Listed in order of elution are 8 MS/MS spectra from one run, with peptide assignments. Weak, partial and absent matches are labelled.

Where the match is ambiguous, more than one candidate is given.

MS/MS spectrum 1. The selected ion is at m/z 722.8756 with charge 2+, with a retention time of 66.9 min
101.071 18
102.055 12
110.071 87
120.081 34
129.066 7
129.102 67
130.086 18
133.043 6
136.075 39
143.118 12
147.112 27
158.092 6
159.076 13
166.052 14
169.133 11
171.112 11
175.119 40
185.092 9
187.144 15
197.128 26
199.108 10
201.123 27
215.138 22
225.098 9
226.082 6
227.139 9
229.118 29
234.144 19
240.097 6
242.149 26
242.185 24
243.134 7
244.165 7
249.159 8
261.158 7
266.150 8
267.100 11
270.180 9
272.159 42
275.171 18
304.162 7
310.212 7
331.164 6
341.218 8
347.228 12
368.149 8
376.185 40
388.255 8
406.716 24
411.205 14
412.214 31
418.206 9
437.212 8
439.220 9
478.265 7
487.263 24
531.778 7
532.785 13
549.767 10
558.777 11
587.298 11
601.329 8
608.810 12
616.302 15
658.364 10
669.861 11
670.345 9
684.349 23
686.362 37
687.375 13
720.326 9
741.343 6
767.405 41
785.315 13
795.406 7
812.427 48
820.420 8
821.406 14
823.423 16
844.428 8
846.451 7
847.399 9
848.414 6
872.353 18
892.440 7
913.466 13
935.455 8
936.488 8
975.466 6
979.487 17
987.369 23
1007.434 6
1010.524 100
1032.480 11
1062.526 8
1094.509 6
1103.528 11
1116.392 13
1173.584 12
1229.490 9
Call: SAIYPTPVEPSQR (0.99)
Molecular formula: C64H101N17O21
Calculated monoisotopic mass: 1443.7358 Da
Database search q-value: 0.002
Protein match: Dedicator of cytokinesis protein 4 (Dock4, P59764)
Observed mass: 1443.737 Da
Annotated peaks:
| m/z | ion |
|---|---|
| 1010.524 | y9 |
| 812.427 | y7 |
| 272.159 | b3 |
| 175.119 | y1 |
| 136.075 | immonium Y |
| 406.716 | y7²⁺ |
| 487.263 | y4 |
| 101.071 | immonium Q |
| 616.302 | y5 |
| 913.466 | y8 |
| 159.076 | b2 |
| 102.055 | immonium E |
| 1173.584 | y10 |
| 587.298 | y10²⁺ |
| 670.345 | y12-H2O²⁺ |
| 795.406 | y7-NH3 |
| 244.165 | a3 |
| 158.092 | y1-NH3 |

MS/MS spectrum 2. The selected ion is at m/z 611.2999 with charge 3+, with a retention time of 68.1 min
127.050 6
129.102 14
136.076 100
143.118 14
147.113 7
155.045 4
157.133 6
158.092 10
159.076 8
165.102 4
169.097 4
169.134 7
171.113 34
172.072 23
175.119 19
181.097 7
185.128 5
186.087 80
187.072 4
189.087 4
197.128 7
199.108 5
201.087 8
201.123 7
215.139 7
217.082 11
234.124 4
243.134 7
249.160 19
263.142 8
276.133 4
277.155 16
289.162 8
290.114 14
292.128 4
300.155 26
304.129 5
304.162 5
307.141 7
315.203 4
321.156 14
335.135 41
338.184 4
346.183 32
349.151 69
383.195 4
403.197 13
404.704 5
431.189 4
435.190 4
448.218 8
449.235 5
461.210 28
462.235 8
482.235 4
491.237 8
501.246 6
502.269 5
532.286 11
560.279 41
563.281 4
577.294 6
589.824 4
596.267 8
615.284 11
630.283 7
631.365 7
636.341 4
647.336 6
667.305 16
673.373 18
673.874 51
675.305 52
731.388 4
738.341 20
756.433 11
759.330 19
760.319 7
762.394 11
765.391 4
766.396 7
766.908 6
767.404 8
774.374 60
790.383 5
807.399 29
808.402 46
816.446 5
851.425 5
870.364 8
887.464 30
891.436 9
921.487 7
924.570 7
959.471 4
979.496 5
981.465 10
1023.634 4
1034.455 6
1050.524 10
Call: KH[+57.0215]EAIETDIAAYEER (0.60) / KHE[+57.0215]AIETDIAAYEER (0.05) / K[+57.0215]HEAIETDIAAYEER (0.05)
These differ only in where the modification sits.
Observed mass: 1830.878 Da
Annotated peaks for the leading candidate:
| m/z | ion |
|---|---|
| 136.076 | immonium Y |
| 738.341 | y6 |
| 175.119 | y1 |
| 667.305 | y5 |
| 981.465 | b8 |
| 158.092 | y1-NH3 |
| 596.267 | y4 |
| 491.237 | b8²⁺ |
| 851.425 | y7 |
| 304.162 | y2 |
| 636.341 | b5 |
| 765.391 | b6 |
| 482.235 | b8-H2O²⁺ |
| 383.195 | b6²⁺ |

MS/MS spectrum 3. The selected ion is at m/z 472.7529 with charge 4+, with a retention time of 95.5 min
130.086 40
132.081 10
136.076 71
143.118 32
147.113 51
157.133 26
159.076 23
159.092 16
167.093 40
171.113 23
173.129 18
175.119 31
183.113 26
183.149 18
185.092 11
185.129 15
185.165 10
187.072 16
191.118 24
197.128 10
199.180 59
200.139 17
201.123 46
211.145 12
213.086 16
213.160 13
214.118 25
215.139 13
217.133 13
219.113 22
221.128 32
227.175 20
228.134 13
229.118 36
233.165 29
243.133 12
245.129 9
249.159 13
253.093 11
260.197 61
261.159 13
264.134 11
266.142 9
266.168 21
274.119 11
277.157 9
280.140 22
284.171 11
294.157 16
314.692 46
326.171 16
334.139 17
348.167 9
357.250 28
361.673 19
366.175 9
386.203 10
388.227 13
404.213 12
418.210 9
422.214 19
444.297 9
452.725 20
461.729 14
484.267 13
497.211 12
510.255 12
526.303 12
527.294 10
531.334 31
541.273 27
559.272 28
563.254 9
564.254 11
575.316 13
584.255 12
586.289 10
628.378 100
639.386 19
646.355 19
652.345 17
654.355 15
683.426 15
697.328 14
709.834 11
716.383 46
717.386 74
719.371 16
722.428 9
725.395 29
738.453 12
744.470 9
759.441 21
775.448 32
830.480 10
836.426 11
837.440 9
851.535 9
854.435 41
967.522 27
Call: [+57.0215]-HVAGHYISPFHDIPLK (0.45) / H[+57.0215]VAGHYISPFHDIPLK (0.25)
These differ only in where the modification sits.
Observed mass: 1886.982 Da
Annotated peaks for the leading candidate:
| m/z | ion |
|---|---|
| 136.076 | immonium Y |
| 260.197 | y2 |
| 147.113 | y1 |
| 130.086 | y1-NH3 |
| 167.093 | a1 |
| 357.250 | y3 |
| 559.272 | b5 |
| 280.140 | b5²⁺ |
| 452.725 | b8-H2O²⁺ |
| 422.214 | b4 |
| 361.673 | b6²⁺ |
| 326.171 | int DIP |
| 294.157 | b2 |
| 461.729 | b8²⁺ |
| 575.316 | y10-NH3²⁺ |
| 228.134 | int VAG |
| 497.211 | int PFHD |
| 510.255 | b9²⁺ |
| 709.834 | b12²⁺ |
| 527.294 | y9²⁺ |
| 366.175 | int HDI |
| 418.210 | b7²⁺ |
| 722.428 | y6 |

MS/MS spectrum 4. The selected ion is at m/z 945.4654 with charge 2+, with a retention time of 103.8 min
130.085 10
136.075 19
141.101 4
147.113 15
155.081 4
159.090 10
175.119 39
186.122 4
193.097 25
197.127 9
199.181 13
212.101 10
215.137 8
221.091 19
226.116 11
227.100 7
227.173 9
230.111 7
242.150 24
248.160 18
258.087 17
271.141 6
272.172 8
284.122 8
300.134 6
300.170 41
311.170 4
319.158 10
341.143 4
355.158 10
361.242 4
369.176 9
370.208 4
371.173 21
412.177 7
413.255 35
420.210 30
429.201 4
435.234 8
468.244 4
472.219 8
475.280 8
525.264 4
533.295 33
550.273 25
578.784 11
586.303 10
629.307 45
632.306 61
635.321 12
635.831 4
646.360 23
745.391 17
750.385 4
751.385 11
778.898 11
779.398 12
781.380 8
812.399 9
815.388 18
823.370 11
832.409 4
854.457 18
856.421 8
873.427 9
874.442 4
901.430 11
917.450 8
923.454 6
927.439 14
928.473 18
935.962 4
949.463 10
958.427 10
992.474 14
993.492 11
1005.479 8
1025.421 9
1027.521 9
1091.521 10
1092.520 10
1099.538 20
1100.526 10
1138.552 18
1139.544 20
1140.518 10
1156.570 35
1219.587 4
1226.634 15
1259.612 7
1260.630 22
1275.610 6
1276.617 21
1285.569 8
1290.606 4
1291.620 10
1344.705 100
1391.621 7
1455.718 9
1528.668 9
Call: LQQTQAQ[+0.9840]VDEVVDIM[+15.9949]R (0.85) / LQQTQ[+0.9840]AQVDEVVDIM[+15.9949]R (0.05)
These differ only in where the modification sits.
Molecular formula: C78H132N22O30S
Calculated monoisotopic mass: 1888.9200 Da
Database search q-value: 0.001
Protein match: Vesicle-associated membrane protein 2 (Vamp2, P63044)
Observed mass: 1888.916 Da
Annotated peaks for the leading candidate:
| m/z | ion |
|---|---|
| 632.306 | y5-NH3 |
| 175.119 | y1 |
| 550.273 | y4 |
| 242.150 | b2 |
| 928.473 | y8-CH4SO |
| 992.474 | y8 |
| 1092.520 | y9 isotope |
| 1291.620 | y11 |
| 1091.521 | y9 |
| 1455.718 | b13 |
| 781.380 | b7-H2O |
| 435.234 | y3 |
| 370.208 | b3 |

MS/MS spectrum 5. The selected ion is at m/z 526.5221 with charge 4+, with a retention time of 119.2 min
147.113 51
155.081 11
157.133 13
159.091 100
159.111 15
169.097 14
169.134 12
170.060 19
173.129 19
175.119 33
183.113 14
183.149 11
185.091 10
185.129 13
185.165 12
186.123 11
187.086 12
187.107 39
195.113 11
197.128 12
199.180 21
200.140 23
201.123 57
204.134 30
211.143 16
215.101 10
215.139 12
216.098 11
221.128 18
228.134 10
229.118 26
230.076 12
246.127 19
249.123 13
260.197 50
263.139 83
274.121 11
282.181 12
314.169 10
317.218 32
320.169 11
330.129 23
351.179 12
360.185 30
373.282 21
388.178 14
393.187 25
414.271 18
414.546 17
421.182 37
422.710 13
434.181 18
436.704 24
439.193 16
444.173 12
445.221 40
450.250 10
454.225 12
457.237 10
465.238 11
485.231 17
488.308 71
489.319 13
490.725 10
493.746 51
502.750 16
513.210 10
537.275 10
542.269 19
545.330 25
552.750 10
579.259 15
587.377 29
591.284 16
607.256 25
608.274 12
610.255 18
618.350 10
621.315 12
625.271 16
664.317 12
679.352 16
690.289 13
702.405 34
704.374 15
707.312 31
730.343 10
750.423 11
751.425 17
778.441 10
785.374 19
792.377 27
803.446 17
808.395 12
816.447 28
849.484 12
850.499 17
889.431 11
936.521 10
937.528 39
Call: ETAHWK[+57.0215]PPPWNDVDILK (0.75)
Observed mass: 2102.059 Da
Annotated peaks:
| m/z | ion |
|---|---|
| 159.091 | immonium W |
| 488.308 | y4 |
| 147.113 | y1 |
| 493.746 | b8-H2O²⁺ |
| 260.197 | y2 |
| 445.221 | b7-H2O²⁺ |
| 421.182 | b4-H2O |
| 702.405 | y6 |
| 707.312 | int PPPWND |
| 587.377 | y5 |
| 816.447 | y7 |
| 792.377 | b6-H2O |
| 607.256 | b5-H2O |
| 330.129 | int DVD |
| 373.282 | y3 |
| 542.269 | b9-H2O²⁺ |
| 502.750 | b8²⁺ |
| 625.271 | b5 |
| 439.193 | b4 |
| 444.173 | int NDVD |
| 808.395 | b13²⁺ |
| 454.225 | b7²⁺ |
| 889.431 | b7-H2O |
| 513.210 | int PWND |

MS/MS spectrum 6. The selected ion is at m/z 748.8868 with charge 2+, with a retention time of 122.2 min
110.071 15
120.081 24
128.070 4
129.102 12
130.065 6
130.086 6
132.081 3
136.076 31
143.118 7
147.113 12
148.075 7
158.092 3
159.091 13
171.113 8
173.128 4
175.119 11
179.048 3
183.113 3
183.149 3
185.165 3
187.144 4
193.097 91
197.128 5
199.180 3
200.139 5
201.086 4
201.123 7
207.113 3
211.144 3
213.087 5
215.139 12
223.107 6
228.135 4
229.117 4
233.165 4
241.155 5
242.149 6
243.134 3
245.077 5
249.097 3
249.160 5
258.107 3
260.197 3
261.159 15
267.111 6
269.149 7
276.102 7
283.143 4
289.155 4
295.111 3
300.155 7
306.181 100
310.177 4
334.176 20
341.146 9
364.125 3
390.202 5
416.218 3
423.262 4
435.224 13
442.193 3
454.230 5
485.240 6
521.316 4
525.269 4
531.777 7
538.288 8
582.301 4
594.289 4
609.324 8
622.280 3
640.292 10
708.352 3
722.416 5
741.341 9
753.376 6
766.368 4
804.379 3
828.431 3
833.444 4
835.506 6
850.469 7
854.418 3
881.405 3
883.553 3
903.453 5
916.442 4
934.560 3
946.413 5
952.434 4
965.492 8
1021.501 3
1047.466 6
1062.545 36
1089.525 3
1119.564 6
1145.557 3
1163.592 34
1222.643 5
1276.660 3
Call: [+57.0215]-YITPDQLADLYK (0.70)
Observed mass: 1495.759 Da
Annotated peaks:
| m/z | ion |
|---|---|
| 306.181 | a2 |
| 193.097 | a1 |
| 1062.545 | y9 |
| 1163.592 | y10 |
| 136.076 | immonium Y |
| 334.176 | b2 |
| 435.224 | b3 |
| 129.102 | y1-H2O |
| 215.139 | int IT |
| 147.113 | y1 |
| 640.292 | int PDQLAD |
| 341.146 | int PDQ |
| 965.492 | y8 |
| 538.288 | y4 |
| 609.324 | y5 |
| 300.155 | int LAD |
| 531.777 | y9²⁺ |
| 850.469 | y7 |
| 201.123 | int DL-CO |
| 130.086 | y1-NH3 |
| 242.149 | int QL |
| 197.128 | int IT-H2O |
| 454.230 | int PDQL |
| 213.087 | int PD |
| 525.269 | int PDQLA |
| 423.262 | y3 |
| 582.301 | y10²⁺ |
| 229.117 | int DL |
| 310.177 | y2 |
| 833.444 | y7-NH3 |
| 187.144 | int IT-CO |
| 442.193 | int TPDQ |

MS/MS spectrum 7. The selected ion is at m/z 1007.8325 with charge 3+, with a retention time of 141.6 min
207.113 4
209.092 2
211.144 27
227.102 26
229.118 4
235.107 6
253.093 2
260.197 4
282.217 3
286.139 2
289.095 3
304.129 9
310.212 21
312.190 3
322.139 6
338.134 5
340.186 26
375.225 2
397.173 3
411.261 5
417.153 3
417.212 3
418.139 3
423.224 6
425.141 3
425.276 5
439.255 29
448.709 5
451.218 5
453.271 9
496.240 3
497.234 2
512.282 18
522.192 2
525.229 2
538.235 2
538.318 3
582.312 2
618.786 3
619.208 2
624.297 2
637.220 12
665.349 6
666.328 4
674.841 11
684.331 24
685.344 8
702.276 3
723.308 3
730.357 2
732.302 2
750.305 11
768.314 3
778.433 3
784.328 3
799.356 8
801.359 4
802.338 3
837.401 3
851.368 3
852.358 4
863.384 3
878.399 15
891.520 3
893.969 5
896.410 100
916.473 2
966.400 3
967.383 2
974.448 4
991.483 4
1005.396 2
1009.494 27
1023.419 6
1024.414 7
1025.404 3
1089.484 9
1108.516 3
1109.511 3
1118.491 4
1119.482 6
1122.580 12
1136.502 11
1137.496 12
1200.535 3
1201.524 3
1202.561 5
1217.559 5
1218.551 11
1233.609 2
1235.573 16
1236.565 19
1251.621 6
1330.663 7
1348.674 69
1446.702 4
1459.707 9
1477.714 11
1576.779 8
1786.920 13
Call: YASIC[+57.0215]QQN[+0.9840]GIVPIVEPEILPDGDHDLK (0.90) / YASIC[+57.0215]QQ[+0.9840]NGIVPIVEPEILPDGDHDLK (0.05)
These differ only in where the modification sits.
Molecular formula: C133H209N33O45S
Calculated monoisotopic mass: 3020.4801 Da
Observed mass: 3020.476 Da
Annotated peaks for the leading candidate:
| m/z | ion |
|---|---|
| 896.410 | y8 |
| 1348.674 | y12 |
| 439.255 | int PIVE |
| 1009.494 | y9 |
| 211.144 | int PI |
| 227.102 | int EP |
| 340.186 | int PEI |
| 684.331 | y6 |
| 310.212 | int IVP |
| 512.282 | y4 |
| 1235.573 | b11 |
| 878.399 | y8-H2O |
| 1786.920 | y16 |
| 637.220 | int PDGDHD |
| 1122.580 | y10 |
| 1137.496 | b10 isotope |
| 674.841 | y12²⁺ |
| 1218.551 | b11-NH3 |
| 1136.502 | b10 |
| 1477.714 | y13 |
| 304.129 | b3-H2O |
| 1459.707 | y13-H2O |
| 453.271 | int PEIL |
| 799.356 | y7 |
| 1576.779 | y14 |
| 1330.663 | y12-H2O |
| 1024.414 | b9 isotope |
| 1023.419 | b9 |
| 322.139 | b3 |
| 1119.482 | b10-NH3 |
| 235.107 | b2 |
| 1251.621 | y11 |
| 665.349 | int PIVEPE |
| 448.709 | y8²⁺ |
| 1217.559 | b11-H2O |
| 893.969 | y16²⁺ |
| 260.197 | y2 |
| 229.118 | int VE |
| 207.113 | a2 |
| 1118.491 | b10-H2O |
| 991.483 | y9-H2O |
| 417.153 | int C[+57.0215]QQ |
| 851.368 | b7 |
| 417.212 | b4-H2O |
| 289.095 | int C[+57.0215]Q |
| 966.400 | b8 |
| 1109.511 | a10 isotope |
| 1108.516 | a10 |
| 496.240 | y9-H2O²⁺ |
| 425.141 | int DGDH |
| 723.308 | b6 |
| 730.357 | y13-H2O²⁺ |
| 286.139 | int N[+0.9840]GI |
| 1233.609 | y11-H2O |
| 522.192 | int PDGDH |
| 253.093 | int DH |
| 209.092 | int EP-H2O |
| 375.225 | y3 |

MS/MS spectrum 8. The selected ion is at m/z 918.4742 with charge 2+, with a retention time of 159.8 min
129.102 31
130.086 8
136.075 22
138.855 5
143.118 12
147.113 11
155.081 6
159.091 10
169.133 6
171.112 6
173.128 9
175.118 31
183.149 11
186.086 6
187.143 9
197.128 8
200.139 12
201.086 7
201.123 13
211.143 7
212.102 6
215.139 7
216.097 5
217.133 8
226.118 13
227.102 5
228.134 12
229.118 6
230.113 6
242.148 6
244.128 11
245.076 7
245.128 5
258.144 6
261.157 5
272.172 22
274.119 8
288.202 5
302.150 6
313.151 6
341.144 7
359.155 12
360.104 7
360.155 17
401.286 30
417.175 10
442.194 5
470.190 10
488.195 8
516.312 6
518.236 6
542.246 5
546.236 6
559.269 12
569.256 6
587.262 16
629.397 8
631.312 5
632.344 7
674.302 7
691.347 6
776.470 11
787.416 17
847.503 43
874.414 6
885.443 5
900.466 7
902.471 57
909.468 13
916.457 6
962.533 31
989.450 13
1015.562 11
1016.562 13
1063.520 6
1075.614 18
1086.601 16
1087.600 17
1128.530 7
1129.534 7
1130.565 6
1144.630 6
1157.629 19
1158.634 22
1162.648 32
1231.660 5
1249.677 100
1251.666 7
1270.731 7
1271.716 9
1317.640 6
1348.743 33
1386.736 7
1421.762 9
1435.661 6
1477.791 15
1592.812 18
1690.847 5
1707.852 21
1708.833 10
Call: KN[+0.9840]DEVSSLDAFLDLIR (0.99)
Molecular formula: C80H130N20O29
Calculated monoisotopic mass: 1834.9313 Da
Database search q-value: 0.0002
Protein match: Excitatory amino acid transporter 2 (Slc1a2, P43006)
Observed mass: 1834.934 Da
Annotated peaks:
| m/z | ion |
|---|---|
| 1249.677 | y11 |
| 847.503 | y7 |
| 1348.743 | y12 |
| 1162.648 | y10 |
| 962.533 | y8 |
| 175.118 | y1 |
| 401.286 | y3 |
| 1707.852 | y15 |
| 1592.812 | y14 |
| 1075.614 | y9 |
| 587.262 | b5 |
| 1477.791 | y13 |
| 226.118 | b2-H2O |
| 201.123 | int SL |
| 989.450 | b9 |
| 909.468 | precursor-H2O²⁺ |
| 559.269 | a5 |
| 359.155 | b3 |
| 776.470 | y6 |
| 244.128 | b2 |
| 470.190 | b4-H2O |
| 173.128 | int SL-CO |
| 629.397 | y5 |
| 488.195 | b4 |
| 341.144 | b3-H2O |
| 245.076 | int DE |
| 360.104 | int N[+0.9840]DE |
| 674.302 | b6 |
| 516.312 | y4 |
| 1144.630 | y10-H2O |
| 874.414 | b8 |
| 229.118 | int EV |
| 569.256 | b5-H2O |
| 1435.661 | b13 |
| 1231.660 | y11-H2O |
| 227.102 | b2-NH3 |
| 288.202 | y2 |

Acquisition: Sample from Mus musculus. Conditions of this sample: genotype: wild type. The proteins had been digested by trypsin. The measurements used Q Exactive Plus as the mass spectrometer and HCD for fragmentation.